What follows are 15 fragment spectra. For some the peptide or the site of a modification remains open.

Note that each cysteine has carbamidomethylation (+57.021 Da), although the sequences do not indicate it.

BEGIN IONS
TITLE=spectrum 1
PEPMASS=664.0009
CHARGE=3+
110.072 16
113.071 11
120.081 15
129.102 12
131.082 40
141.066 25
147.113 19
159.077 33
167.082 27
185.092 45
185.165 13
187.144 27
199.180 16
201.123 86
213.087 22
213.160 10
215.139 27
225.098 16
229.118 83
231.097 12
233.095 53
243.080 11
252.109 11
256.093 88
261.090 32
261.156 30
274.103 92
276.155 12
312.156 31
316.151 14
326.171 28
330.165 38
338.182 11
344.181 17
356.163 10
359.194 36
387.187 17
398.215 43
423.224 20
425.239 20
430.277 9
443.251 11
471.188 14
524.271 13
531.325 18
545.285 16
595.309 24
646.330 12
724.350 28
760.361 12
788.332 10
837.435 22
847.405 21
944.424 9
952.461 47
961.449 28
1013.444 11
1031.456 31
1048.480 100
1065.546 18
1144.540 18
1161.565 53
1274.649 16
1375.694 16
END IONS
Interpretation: ASDIVETLISNSNTFHNK
Confidence: 0.99
Competing matches: none in contention
Chemical formula: C85H136N24O31
Precursor error: +0.3 ppm
Bonds covered: 14 of 17
Taxon: Spodoptera frugiperda
Measured neutral mass: 1988.981 Da
Residues the ladder does not order: A1-S2, V5-E6, S12-N13
Ion assignments: 110.072 [imm(H)], 120.081 [imm(F)], 129.102 [y1-H2O], 131.082 [y2²⁺], 141.066 [b2-H2O], 147.113 [y1], 159.077 [b2], 185.165 [internal IV-CO], 187.144 [internal TL-CO], 201.123 [internal IS], 213.087 [internal ET-H2O], 213.160 [internal IV], 215.139 [internal TL], 229.118 [internal DI], 231.097 [internal ET], 252.109 [internal HN], 256.093 [b3-H2O], 261.156 [y2], 274.103 [b3], 312.156 [internal VET-H2O], 316.151 [internal SDI], 326.171 [internal ETL-H2O], 330.165 [internal VET], 344.181 [internal ETL], 359.194 [a4], 387.187 [b4], 398.215 [y3], 443.251 [internal IVET], 545.285 [y4], 646.330 [y5], 847.405 [y7], 944.424 [y8-NH3], 961.449 [y8], 1031.456 [y9-NH3], 1048.480 [y9], 1144.540 [y10-NH3], 1161.565 [y10], 1274.649 [y11], 1375.694 [y12]

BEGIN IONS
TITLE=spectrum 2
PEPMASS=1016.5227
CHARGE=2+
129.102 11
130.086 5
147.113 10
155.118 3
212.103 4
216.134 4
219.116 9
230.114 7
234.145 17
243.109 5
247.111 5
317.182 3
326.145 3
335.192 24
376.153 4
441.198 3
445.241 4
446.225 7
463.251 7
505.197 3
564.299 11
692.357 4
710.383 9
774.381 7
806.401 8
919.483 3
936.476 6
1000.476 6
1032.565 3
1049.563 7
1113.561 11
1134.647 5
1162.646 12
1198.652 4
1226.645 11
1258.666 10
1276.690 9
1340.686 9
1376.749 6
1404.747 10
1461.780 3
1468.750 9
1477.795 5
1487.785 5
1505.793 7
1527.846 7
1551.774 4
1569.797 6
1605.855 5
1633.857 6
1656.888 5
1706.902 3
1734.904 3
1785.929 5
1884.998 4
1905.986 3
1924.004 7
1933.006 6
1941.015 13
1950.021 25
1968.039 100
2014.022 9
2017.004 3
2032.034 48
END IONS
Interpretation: KLSGEELDQLLNSLTDEK
Confidence: 0.90
Competing matches: none in contention
Chemical formula: C86H146N22O34
Precursor error: -3.1 ppm
Bonds covered: 5 of 17
Taxon: Spodoptera frugiperda
Measured neutral mass: 2031.031 Da
Residues the ladder does not order: K1-Q9, S13-E17
Ion assignments: 129.102 [y1-H2O], 130.086 [y1-NH3], 147.113 [y1], 692.357 [y6], 806.401 [y7], 919.483 [y8], 1000.476 [b9], 1032.565 [y9], 1113.561 [b10], 1226.645 [b11], 1340.686 [b12], 2032.034 [parent]

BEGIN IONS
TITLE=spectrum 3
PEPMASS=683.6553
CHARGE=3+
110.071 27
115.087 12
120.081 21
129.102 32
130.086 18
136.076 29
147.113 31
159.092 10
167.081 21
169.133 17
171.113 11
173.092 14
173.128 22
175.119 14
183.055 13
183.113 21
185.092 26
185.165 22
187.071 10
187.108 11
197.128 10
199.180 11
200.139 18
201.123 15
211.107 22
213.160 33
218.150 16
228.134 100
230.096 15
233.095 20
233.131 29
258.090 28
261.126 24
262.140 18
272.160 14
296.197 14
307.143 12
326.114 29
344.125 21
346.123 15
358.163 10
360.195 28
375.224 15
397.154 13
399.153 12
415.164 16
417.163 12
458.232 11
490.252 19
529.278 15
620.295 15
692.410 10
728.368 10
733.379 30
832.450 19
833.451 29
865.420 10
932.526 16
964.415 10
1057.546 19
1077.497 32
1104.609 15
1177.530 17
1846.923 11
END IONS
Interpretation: LNIPCTSWPDHFYAEAK
Confidence: 0.90
Competing matches: none in contention
Chemical formula: C94H133N23O27S
Precursor error: -1.0 ppm
Bonds covered: 6 of 16
Measured neutral mass: 2047.944 Da
Residues the ladder does not order: L1-N2, I3-W8, P9-D10, F12-E15
Ion assignments: 110.071 [imm(H)], 120.081 [imm(F)], 129.102 [y1-H2O], 130.086 [y1-NH3], 136.076 [imm(Y)], 147.113 [y1], 159.092 [imm(W)], 200.139 [a2], 201.123 [y2-NH3], 211.107 [b2-NH3], 218.150 [y2], 228.134 [b2], 728.368 [y6], 865.420 [y7], 1077.497 [y9]

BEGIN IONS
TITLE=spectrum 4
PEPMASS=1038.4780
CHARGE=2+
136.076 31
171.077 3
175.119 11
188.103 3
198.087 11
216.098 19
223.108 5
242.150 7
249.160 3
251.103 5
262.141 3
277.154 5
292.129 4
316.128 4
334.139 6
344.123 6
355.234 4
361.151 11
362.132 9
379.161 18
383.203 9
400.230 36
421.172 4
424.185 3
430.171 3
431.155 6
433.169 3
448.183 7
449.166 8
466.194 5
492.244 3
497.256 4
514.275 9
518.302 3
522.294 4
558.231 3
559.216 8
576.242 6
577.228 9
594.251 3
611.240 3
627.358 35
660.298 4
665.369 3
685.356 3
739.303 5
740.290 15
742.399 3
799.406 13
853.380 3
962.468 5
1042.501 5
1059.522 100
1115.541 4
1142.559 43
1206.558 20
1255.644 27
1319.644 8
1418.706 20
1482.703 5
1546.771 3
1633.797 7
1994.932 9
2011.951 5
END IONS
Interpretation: QSYSQYIM[Oxidation]PYGDLNPGAR
Confidence: 0.99
Competing matches: none in contention
Chemical formula: C91H134N24O30S
Precursor error: -0.2 ppm
Bonds covered: 13 of 17
Measured neutral mass: 2074.941 Da
Residues the ladder does not order: Q1-S2, G11-D12, P15-A17
Ion assignments: 136.076 [imm(Y)], 175.119 [y1], 188.103 [a2], 198.087 [b2-H2O], 216.098 [b2], 223.108 [internal SY-CO], 249.160 [internal YI-CO], 251.103 [internal SY], 277.154 [internal YI], 292.129 [internal QY], 361.151 [b3-H2O], 362.132 [b3-NH3], 379.161 [b3], 383.203 [y4-NH3], 400.230 [y4], 433.169 [internal PYGD], 448.183 [b4-H2O], 449.166 [b4-NH3], 466.194 [b4], 492.244 [internal SQYI], 514.275 [y5], 576.242 [b5-H2O], 577.228 [b5-NH3], 594.251 [b5], 627.358 [y6], 660.298 [internal PYGDLN], 739.303 [b6-H2O], 740.290 [b6-NH3], 799.406 [y8], 853.380 [b7-NH3], 962.468 [y9], 1042.501 [y10-NH3], 1059.522 [y10], 1142.559 [y11-CH4SO], 1206.558 [y11], 1255.644 [y12-CH4SO], 1319.644 [y12], 1418.706 [y13-CH4SO], 1482.703 [y13], 1546.771 [y14-CH4SO], 1633.797 [y15-CH4SO]

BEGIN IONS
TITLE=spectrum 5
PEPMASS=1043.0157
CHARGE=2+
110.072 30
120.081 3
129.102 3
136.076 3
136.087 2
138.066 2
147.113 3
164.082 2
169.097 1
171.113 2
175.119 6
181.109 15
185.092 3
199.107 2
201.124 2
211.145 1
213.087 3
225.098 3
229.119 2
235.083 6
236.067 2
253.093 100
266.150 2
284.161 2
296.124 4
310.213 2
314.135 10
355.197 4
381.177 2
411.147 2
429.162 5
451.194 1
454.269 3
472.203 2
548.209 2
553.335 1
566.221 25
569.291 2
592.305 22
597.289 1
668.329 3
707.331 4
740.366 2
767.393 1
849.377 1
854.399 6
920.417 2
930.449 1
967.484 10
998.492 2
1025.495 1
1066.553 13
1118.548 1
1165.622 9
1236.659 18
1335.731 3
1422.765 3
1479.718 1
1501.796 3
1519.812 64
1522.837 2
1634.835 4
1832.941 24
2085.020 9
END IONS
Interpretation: HDPTDPSVAVVLFDTSTQR
Confidence: 0.99
Competing matches: none in contention
Chemical formula: C90H141N25O32
Precursor error: -0.3 ppm
Bonds covered: 13 of 18
Taxon: Spodoptera frugiperda
Measured neutral mass: 2084.017 Da
Residues the ladder does not order: H1-D2, P3-T4, T15-Q18
Ion assignments: 110.072 [imm(H)], 120.081 [imm(F)], 171.113 [internal VA], 175.119 [y1], 185.092 [internal PS], 199.107 [internal PT], 213.087 [internal DP], 225.098 [a2], 235.083 [b2-H2O], 253.093 [b2], 266.150 [internal PSV-H2O], 284.161 [internal PSV], 296.124 [internal DPT-H2O], 314.135 [internal DPT], 355.197 [internal PSVA], 429.162 [internal DPTD], 451.194 [b4], 454.269 [internal PSVAV], 548.209 [b5-H2O], 553.335 [internal PSVAVV], 566.221 [b5], 592.305 [y5], 597.289 [internal PTDPSV], 707.331 [y6], 849.377 [b8], 854.399 [y7], 920.417 [b9], 967.484 [y8], 1066.553 [y9], 1118.548 [b11], 1165.622 [y10], 1236.659 [y11], 1335.731 [y12], 1422.765 [y13], 1501.796 [y14-H2O], 1519.812 [y14], 1634.835 [y15], 1832.941 [y17], 2085.020 [parent]

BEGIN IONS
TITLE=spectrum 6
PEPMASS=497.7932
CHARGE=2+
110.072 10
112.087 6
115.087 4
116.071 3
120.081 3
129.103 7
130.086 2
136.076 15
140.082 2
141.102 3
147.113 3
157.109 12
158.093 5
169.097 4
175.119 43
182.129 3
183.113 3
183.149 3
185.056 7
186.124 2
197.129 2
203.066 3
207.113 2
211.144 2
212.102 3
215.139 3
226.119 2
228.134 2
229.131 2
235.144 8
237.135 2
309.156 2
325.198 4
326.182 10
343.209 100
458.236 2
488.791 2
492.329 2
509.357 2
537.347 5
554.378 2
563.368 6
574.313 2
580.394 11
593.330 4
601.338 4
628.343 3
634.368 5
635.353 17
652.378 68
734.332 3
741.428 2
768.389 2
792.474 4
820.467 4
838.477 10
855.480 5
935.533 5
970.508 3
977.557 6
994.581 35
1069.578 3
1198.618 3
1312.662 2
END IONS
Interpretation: RPLGIDPAR
Confidence: 0.99
Competing matches: none in contention
Chemical formula: C43H75N15O12
Precursor error: -0.1 ppm
Bonds covered: 6 of 8
Measured neutral mass: 993.572 Da
Residues the ladder does not order: G4-I5, P7-A8
Ion assignments: 112.087 [imm(R-NH3)], 141.102 [internal PA-CO], 157.109 [y1-H2O], 158.093 [y1-NH3], 169.097 [internal PA], 175.119 [y1], 183.149 [internal PL-CO], 211.144 [internal PL], 229.131 [y2-NH3], 237.135 [b2-NH3], 325.198 [y3-H2O], 326.182 [y3-NH3], 343.209 [y3], 458.236 [y4], 488.791 [parent-H2O²⁺], 509.357 [a5], 537.347 [b5], 593.330 [internal PLGIDP], 628.343 [y6], 634.368 [b6-H2O], 635.353 [b6-NH3], 652.378 [b6], 741.428 [y7], 792.474 [a8], 820.467 [b8], 838.477 [y8], 994.581 [parent]

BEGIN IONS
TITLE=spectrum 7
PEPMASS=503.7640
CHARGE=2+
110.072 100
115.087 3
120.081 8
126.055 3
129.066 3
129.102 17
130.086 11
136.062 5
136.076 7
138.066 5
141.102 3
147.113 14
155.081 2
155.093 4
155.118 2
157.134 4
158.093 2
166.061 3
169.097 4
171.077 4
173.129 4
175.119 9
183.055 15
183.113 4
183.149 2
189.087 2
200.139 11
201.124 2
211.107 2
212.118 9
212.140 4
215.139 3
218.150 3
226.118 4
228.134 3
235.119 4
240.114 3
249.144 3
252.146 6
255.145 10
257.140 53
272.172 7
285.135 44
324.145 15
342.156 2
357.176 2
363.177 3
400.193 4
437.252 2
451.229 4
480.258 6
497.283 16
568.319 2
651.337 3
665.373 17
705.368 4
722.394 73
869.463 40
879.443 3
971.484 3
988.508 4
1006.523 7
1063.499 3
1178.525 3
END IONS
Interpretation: HFGPAPGAPR
Confidence: 0.99
Competing matches: none in contention
Chemical formula: C46H67N15O11
Precursor error: -1.0 ppm
Bonds covered: 7 of 9
Measured neutral mass: 1005.513 Da
Residues the ladder does not order: P6-A8
Ion assignments: 110.072 [imm(H)], 120.081 [imm(F)], 129.066 [internal GA], 141.102 [internal PA-CO], 155.081 [internal GP], 158.093 [y1-NH3], 169.097 [internal PA], 175.119 [y1], 226.118 [internal GPA], 249.144 [y5²⁺], 255.145 [y2-NH3], 257.140 [a2], 272.172 [y2], 285.135 [b2], 324.145 [b3-H2O], 342.156 [b3], 480.258 [y5-NH3], 497.283 [y5], 568.319 [y6], 665.373 [y7], 705.368 [y8-NH3], 722.394 [y8], 869.463 [y9], 1006.523 [parent]

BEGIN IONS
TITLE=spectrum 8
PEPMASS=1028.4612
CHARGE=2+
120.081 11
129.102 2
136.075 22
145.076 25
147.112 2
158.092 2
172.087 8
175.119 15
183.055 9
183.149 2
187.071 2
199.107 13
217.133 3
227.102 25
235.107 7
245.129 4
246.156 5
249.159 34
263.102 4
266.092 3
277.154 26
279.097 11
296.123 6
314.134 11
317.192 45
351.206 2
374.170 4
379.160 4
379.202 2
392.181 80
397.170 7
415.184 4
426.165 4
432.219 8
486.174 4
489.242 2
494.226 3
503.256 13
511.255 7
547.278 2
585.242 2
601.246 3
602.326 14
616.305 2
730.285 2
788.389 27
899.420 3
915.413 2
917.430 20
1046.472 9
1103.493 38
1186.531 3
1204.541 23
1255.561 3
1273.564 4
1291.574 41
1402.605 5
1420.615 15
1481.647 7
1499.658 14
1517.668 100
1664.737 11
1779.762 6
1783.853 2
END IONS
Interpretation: IYDFPESTGEEGEVADAAR
Confidence: 0.99
Competing matches: none in contention
Chemical formula: C88H130N22O35
Precursor error: +0.5 ppm
Bonds covered: 16 of 18
Measured neutral mass: 2054.908 Da
Residues the ladder does not order: I1-Y2, G12-E13
Ion assignments: 120.081 [imm(F)], 136.075 [imm(Y)], 158.092 [y1-NH3], 175.119 [y1], 187.071 [internal GE], 199.107 [internal PE-CO], 217.133 [internal FP-CO], 227.102 [internal PE], 235.107 [internal DF-CO], 245.129 [internal FP], 246.156 [y2], 249.159 [a2], 263.102 [internal DF], 277.154 [b2], 279.097 [internal YD], 296.123 [internal PES-H2O], 314.134 [internal PES], 317.192 [y3], 374.170 [b3-H2O], 392.181 [b3], 415.184 [internal PEST], 426.165 [internal YDF], 432.219 [y4], 503.256 [y5], 601.246 [internal PESTGE], 602.326 [y6], 788.389 [y8], 899.420 [y9-H2O], 917.430 [y9], 1046.472 [y10], 1103.493 [y11], 1186.531 [y12-H2O], 1204.541 [y12], 1273.564 [y13-H2O], 1291.574 [y13], 1402.605 [y14-H2O], 1420.615 [y14], 1499.658 [y15-H2O], 1517.668 [y15], 1664.737 [y16], 1779.762 [y17]

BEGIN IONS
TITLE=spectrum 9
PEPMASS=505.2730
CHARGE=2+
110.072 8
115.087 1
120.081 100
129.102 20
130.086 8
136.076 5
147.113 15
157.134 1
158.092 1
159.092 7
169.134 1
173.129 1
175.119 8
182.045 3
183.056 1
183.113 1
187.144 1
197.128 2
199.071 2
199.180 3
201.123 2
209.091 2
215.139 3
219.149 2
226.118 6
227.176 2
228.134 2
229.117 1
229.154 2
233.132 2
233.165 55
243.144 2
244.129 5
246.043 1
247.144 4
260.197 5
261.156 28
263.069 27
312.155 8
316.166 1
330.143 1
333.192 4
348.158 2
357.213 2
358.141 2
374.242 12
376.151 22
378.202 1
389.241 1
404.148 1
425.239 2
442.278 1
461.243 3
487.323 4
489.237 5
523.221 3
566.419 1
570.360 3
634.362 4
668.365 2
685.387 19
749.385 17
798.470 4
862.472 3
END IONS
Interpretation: FIDM[Oxidation]IINK
Confidence: 0.99
Competing matches: none in contention
Chemical formula: C46H76N10O13S
Precursor error: +0.0 ppm
Bonds covered: 7 of 7
Measured neutral mass: 1008.531 Da
Residues the ladder does not order: none
Ion assignments: 120.081 [imm(F)], 129.102 [y1-H2O], 130.086 [y1-NH3], 147.113 [y1], 199.180 [internal II-CO], 201.123 [internal ID-CO], 227.176 [internal II], 228.134 [internal IN], 229.117 [internal ID], 233.165 [a2], 243.144 [y2-H2O], 244.129 [y2-NH3], 261.156 [b2], 263.069 [internal DM[Oxidation]], 357.213 [y3-NH3], 374.242 [y3], 376.151 [internal IDM[Oxidation]], 487.323 [y4], 489.237 [internal IDM[Oxidation]I], 523.221 [b4], 570.360 [y5-CH4SO], 634.362 [y5], 685.387 [y6-CH4SO], 749.385 [b6], 798.470 [y7-CH4SO], 862.472 [y7]

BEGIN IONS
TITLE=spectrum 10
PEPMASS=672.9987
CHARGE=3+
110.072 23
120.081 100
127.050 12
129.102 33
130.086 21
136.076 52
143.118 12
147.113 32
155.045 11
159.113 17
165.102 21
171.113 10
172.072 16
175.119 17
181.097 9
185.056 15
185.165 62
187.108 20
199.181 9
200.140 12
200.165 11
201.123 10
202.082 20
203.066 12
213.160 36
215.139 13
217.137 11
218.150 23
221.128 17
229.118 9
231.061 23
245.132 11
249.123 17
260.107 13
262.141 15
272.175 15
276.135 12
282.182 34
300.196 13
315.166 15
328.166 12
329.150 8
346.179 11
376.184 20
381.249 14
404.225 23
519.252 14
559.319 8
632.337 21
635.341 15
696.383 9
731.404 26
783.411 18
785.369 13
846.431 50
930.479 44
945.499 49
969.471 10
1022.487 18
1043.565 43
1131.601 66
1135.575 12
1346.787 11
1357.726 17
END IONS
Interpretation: DDMQAVSNIIFSHNQVAK
Confidence: 0.99
Competing matches: none in contention
Chemical formula: C86H137N25O29S
Precursor error: +0.4 ppm
Bonds covered: 10 of 17
Taxon: Spodoptera frugiperda
Measured neutral mass: 2015.974 Da
Residues the ladder does not order: M3-V6, S7-I9, N14-Q15
Ion assignments: 110.072 [imm(H)], 120.081 [imm(F)], 129.102 [y1-H2O], 130.086 [y1-NH3], 147.113 [y1], 159.113 [y3²⁺], 200.140 [y2-H2O], 201.123 [y2-NH3], 203.066 [a2], 218.150 [y2], 231.061 [b2], 300.196 [y3-NH3], 315.166 [internal SNI], 559.319 [y5], 696.383 [y6], 783.411 [y7], 930.479 [y8], 1043.565 [y9], 1357.726 [y12]

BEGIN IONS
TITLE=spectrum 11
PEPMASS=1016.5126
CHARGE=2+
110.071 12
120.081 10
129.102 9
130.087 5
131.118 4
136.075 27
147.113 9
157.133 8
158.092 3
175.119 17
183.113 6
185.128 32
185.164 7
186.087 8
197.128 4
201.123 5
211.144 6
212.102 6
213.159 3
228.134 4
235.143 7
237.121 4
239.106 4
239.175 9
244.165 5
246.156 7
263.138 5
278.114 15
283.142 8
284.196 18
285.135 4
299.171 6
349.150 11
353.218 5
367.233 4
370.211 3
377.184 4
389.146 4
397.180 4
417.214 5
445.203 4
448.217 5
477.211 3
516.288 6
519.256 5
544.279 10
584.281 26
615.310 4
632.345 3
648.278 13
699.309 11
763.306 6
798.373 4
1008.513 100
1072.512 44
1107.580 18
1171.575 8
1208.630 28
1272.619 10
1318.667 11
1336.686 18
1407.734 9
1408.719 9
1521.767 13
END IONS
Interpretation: LAVYNAQTVPLVDYYM[Oxidation]R
Confidence: 0.99
Competing matches: none in contention
Chemical formula: C93H142N22O27S
Precursor error: -1.4 ppm
Bonds covered: 9 of 16
Taxon: Spodoptera frugiperda
Measured neutral mass: 2031.011 Da
Residues the ladder does not order: L1-A2, Y4-A6, P10-V12, Y14-M16
Ion assignments: 136.075 [imm(Y)], 157.133 [a2], 158.092 [y1-NH3], 175.119 [y1], 185.128 [b2], 284.196 [b3], 349.150 [internal YNA], 377.184 [internal VYN], 448.217 [internal AVYN], 477.211 [internal YNAQ], 544.279 [b5-NH3], 584.281 [y4-CH4SO], 615.310 [b6-NH3], 632.345 [b6], 648.278 [y4], 699.309 [y5-CH4SO], 763.306 [y5], 798.373 [y6-CH4SO], 1008.513 [y8-CH4SO], 1072.512 [y8], 1107.580 [y9-CH4SO], 1171.575 [y9], 1208.630 [y10-CH4SO], 1272.619 [y10], 1336.686 [y11-CH4SO], 1407.734 [y12-CH4SO], 1521.767 [y13-CH4SO]

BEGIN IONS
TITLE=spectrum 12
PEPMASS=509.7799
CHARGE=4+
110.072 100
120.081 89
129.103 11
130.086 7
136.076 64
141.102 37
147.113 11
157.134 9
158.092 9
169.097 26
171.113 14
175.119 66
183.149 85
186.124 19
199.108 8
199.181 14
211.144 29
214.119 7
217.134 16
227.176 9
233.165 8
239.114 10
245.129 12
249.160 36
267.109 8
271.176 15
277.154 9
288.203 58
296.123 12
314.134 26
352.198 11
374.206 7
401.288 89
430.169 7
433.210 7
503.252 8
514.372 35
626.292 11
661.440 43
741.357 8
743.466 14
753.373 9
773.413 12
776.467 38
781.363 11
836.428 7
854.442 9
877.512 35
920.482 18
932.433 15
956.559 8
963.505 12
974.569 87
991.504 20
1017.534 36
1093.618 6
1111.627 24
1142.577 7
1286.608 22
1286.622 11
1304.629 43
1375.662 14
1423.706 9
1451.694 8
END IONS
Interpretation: APIYEHTLHPTDFLIIR
Confidence: 0.99
Competing matches: none in contention
Chemical formula: C96H146N24O25
Precursor error: +0.7 ppm
Bonds covered: 10 of 16
Measured neutral mass: 2035.090 Da
Residues the ladder does not order: A1-P2, I3-L8
Ion assignments: 110.072 [imm(H)], 120.081 [imm(F)], 136.076 [imm(Y)], 141.102 [a2], 158.092 [y1-NH3], 169.097 [b2], 171.113 [internal PT-CO], 175.119 [y1], 183.149 [internal PI-CO], 199.108 [internal PT], 199.181 [internal LI-CO], 211.144 [internal PI], 227.176 [internal LI], 239.114 [internal HT], 249.160 [internal IY-CO], 267.109 [internal EH], 271.176 [y2-NH3], 277.154 [internal IY], 288.203 [y2], 296.123 [internal PTD-H2O], 314.134 [internal PTD], 352.198 [internal HTL], 374.206 [internal PIY], 401.288 [y3], 430.169 [internal YEH], 503.252 [internal PIYE], 514.372 [y4], 661.440 [y5], 741.357 [internal PIYEHT], 776.467 [y6], 877.512 [y7], 956.559 [y8-H2O], 974.569 [y8], 1093.618 [y9-H2O], 1111.627 [y9], 1375.662 [b12]

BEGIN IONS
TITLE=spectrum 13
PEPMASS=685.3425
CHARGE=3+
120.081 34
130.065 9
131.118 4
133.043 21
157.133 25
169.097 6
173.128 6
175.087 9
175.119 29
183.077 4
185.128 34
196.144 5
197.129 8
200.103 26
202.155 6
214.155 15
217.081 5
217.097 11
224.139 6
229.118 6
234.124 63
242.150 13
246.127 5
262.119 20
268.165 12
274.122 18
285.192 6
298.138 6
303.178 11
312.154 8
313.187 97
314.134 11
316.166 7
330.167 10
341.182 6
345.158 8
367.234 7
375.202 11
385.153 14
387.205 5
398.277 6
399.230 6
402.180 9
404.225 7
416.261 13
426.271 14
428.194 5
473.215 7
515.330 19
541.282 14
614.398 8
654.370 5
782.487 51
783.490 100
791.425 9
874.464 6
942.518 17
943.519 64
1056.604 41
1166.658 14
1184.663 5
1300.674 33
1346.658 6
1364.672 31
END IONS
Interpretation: NFLDTVPTDIM[Oxidation]HLHTQR
Confidence: 0.99
Competing matches: none in contention
Chemical formula: C89H140N26O28S
Precursor error: +0.3 ppm
Bonds covered: 9 of 16
Measured neutral mass: 2053.006 Da
Residues the ladder does not order: N1-F2, D4-V6, P7-M11
Ion assignments: 120.081 [imm(F)], 175.119 [y1], 234.124 [a2], 262.119 [b2], 303.178 [y2], 312.154 [internal LDT-H2O], 314.134 [internal PTD], 330.167 [internal LDT], 375.202 [b3], 404.225 [y3], 541.282 [y4], 654.370 [y5], 791.425 [y6], 874.464 [y7-CH4SO], 1300.674 [y11-CH4SO], 1346.658 [y11-H2O], 1364.672 [y11]

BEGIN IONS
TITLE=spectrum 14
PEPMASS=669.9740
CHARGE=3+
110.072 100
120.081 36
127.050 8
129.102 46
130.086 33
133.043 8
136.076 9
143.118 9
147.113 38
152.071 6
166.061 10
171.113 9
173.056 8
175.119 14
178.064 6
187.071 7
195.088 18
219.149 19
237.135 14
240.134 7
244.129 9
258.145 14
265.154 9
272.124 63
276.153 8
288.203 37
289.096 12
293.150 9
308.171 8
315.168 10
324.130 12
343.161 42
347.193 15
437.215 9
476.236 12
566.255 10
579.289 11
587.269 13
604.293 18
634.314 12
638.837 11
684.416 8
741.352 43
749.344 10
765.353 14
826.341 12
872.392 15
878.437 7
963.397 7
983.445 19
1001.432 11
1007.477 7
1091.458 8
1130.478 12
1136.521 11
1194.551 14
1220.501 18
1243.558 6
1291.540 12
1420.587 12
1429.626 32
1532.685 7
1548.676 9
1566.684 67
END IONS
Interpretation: GDVAVHGEIEEMHQEAEK
Confidence: 0.99
Competing matches: none in contention
Chemical formula: C83H130N24O32S
Precursor error: -0.1 ppm
Bonds covered: 15 of 17
Measured neutral mass: 2006.900 Da
Residues the ladder does not order: G1-D2, G7-E8
Ion assignments: 110.072 [imm(H)], 129.102 [y1-H2O], 130.086 [y1-NH3], 143.118 [internal VA-CO], 147.113 [y1], 171.113 [internal VA], 173.056 [b2], 187.071 [internal GE], 195.088 [internal HG], 237.135 [internal VH], 244.129 [a3], 258.145 [y2-H2O], 272.124 [b3], 276.153 [y2], 308.171 [internal AVH], 315.168 [a4], 324.130 [internal HGE], 343.161 [b4], 347.193 [y3], 437.215 [internal HGEI], 476.236 [y4], 579.289 [b6], 587.269 [y5-NH3], 604.293 [y5], 741.352 [y6], 765.353 [b8], 872.392 [y7], 878.437 [b9], 1001.432 [y8], 1007.477 [b10], 1130.478 [y9], 1136.521 [b11], 1243.558 [y10], 1429.626 [y12], 1532.685 [b14], 1548.676 [y13-H2O], 1566.684 [y13]

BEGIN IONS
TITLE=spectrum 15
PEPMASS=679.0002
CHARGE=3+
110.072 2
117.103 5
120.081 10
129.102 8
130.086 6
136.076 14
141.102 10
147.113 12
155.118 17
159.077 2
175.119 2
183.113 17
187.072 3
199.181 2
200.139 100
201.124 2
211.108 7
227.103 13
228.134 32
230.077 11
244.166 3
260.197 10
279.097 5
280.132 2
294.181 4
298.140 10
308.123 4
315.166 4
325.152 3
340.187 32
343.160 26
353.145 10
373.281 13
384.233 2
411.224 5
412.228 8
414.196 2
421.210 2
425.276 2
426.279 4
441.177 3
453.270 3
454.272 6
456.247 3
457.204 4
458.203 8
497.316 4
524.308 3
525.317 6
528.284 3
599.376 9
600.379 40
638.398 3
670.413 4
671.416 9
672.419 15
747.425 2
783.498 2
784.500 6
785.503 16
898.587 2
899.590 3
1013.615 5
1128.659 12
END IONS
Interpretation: VQVIMTELGHM[Oxidation]EDEIFK
Confidence: 0.35
Competing matches: VQVIM[Oxidation]TELGHMEDEIFK [0.25]
These differ only in where the modification sits.
Measured neutral mass: 2033.979 Da
Ion assignments under the best match: 110.072 [imm(H)], 120.081 [imm(F)], 129.102 [y1-H2O], 130.086 [y1-NH3], 147.113 [y1], 200.139 [a2], 211.108 [b2-NH3], 228.134 [b2], 294.181 [y2]

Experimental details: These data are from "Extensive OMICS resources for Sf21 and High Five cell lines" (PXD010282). The study's record names Spodoptera frugiperda and Trichoplusia ni. The protein sample was treated with trypsin for digestion. The software merged each recognised isotope cluster into one peak at charge 1.